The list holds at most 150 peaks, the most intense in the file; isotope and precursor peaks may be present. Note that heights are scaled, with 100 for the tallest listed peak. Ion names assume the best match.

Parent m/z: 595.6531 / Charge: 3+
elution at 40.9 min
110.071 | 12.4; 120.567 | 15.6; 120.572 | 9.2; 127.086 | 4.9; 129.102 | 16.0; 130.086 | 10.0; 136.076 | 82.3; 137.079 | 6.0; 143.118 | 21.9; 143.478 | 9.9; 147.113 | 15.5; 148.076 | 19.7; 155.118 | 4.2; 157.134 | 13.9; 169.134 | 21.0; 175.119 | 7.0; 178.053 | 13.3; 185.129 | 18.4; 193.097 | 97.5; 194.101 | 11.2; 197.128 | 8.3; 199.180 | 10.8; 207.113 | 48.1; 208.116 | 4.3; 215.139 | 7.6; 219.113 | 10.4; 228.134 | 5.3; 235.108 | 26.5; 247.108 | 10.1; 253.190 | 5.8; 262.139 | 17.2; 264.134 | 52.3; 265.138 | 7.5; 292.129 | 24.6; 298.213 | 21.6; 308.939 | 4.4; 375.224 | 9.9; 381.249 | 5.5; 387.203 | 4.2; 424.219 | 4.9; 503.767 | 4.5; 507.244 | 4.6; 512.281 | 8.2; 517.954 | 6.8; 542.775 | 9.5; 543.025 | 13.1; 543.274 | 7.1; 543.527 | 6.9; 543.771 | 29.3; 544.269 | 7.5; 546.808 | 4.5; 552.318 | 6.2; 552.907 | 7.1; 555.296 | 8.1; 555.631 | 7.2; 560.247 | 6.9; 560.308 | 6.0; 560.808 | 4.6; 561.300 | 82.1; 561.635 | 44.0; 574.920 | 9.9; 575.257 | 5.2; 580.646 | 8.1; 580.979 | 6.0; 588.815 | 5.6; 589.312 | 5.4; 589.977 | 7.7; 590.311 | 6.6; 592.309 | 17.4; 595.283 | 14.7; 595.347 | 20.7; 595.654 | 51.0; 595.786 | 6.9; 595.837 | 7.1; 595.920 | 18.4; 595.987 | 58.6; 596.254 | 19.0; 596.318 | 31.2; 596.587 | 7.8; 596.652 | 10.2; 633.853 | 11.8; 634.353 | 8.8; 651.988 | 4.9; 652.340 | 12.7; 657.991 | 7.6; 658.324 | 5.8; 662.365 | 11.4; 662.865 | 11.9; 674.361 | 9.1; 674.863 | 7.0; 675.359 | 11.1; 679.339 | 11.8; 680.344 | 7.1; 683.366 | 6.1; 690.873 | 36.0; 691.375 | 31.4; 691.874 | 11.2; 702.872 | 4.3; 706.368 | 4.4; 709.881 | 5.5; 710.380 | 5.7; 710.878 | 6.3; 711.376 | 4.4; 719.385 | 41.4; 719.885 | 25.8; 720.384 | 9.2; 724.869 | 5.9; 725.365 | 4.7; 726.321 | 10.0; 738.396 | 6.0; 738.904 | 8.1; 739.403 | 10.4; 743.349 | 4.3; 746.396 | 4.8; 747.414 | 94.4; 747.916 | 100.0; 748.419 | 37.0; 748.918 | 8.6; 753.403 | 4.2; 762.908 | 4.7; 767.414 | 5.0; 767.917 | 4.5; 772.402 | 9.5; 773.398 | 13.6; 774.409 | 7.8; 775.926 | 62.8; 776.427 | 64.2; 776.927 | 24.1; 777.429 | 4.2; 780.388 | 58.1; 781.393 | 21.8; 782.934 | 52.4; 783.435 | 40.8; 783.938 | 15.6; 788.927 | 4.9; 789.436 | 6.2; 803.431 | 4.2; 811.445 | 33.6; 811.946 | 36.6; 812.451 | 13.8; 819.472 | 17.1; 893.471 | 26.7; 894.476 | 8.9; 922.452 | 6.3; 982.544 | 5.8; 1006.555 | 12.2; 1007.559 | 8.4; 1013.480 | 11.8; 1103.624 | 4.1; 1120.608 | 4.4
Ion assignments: 147.113 y1 +K | 262.139 y2 +D | 375.224 y3 +I | 512.281 y4 +H | 819.472 y7 +PPL | 1103.624 y9 +QR | 552.318 y9^2+ | 633.853 y10^2+ +Y | 690.873 y11^2+ +N | 747.414 y12^2+ +L | 782.934 y13^2+ +A | 292.129 b2 +(cam)-YA | 129.102 y1-H2O | 130.086 y1-NH3 | 738.904 y12-NH3^2+ | 387.203 b3-H2O | 753.403 b12-H2O^2+ | 193.097 a1 | 264.134 a2 | 589.977 precursor-NH3^3+ | 595.654 precursor^3+ | 110.071 Imm-H | 136.076 Imm-Y | 137.079 Imm-Y 13C | 194.101 a1 13C | 265.138 a2 13C | 590.311 precursor-NH3^3+ 13C | 634.353 y10^2+ 13C | 691.375 y11^2+ 13C | 691.874 y11^2+ 13C2 | 739.403 y12-NH3^2+ 13C | 747.916 y12^2+ 13C | 748.419 y12^2+ 13C2 | 748.918 y12^2+ 13C3 | 783.435 y13^2+ 13C | 783.938 y13^2+ 13C2
Best hit: (cam)-YALNYQRPPLHIDK
Estimated confidence: 60%

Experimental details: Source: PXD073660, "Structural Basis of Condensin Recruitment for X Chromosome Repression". Taxon: Caenorhabditis elegans. Experimental condition: treatment: BS3 cross-linking; dose: 0.5 mM BS3; extract: in-gel trypsin digest of cross-linked bands. Digestion enzyme: trypsin. The spectra were recorded on Orbitrap Ascend.